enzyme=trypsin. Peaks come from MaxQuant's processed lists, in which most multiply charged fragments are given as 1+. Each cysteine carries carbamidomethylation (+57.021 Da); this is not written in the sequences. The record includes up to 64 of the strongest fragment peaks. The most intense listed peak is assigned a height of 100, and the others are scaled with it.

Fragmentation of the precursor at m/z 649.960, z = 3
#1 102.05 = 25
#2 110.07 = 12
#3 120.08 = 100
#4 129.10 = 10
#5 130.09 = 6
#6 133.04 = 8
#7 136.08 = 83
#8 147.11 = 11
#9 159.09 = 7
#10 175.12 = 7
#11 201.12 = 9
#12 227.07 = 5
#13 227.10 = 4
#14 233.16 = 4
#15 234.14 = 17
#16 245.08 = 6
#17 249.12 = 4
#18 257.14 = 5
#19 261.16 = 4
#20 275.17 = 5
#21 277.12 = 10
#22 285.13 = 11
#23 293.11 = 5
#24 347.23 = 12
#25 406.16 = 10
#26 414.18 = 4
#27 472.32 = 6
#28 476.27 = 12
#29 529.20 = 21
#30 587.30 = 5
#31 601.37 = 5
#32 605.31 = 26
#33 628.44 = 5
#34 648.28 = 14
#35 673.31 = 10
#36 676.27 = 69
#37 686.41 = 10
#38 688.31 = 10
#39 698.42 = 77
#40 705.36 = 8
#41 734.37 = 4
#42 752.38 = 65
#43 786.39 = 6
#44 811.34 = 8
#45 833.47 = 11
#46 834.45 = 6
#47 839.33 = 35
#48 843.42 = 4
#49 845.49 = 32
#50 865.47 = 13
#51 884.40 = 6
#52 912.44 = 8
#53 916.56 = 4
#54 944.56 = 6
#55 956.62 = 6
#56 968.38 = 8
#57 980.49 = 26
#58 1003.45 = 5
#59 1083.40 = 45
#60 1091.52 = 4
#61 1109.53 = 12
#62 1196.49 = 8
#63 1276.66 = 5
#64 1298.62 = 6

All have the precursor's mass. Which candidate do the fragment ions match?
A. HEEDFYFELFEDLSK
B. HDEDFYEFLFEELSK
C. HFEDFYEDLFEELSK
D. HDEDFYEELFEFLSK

C.

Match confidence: high, 98%
Ion assignments: immonium E at 102.05 | immonium H at 110.07 | immonium F at 120.08 | y1-H2O+ at 129.10 | y1-NH3+ at 130.09 | immonium Y at 136.08 | y1+ at 147.11 | internal-LS at 201.12 | internal-ED-H2O at 227.07 | internal-LF-CO at 233.16 | y2+ at 234.14 | internal-ED at 245.08 | internal-FE-CO at 249.12 | a2+ at 257.14 | internal-LF at 261.16 | internal-FE at 277.12 | b2+ at 285.13 | internal-YE at 293.11 | y3+ at 347.23 | internal-FEE at 406.16 | b3+ at 414.18 | y4+ at 476.27 | b4+ at 529.20 | y5-H2O+ at 587.30 | y5+ at 605.31 | a5+ at 648.28 | b5+ at 676.27 | y6-H2O+ at 734.37 | y6+ at 752.38 | a6+ at 811.34 | b6+ at 839.33 | y7+ at 865.47 | b7+ at 968.38 | y8+ at 980.49 | b8+ at 1083.40 | y9-H2O+ at 1091.52 | y9+ at 1109.53 | b9+ at 1196.49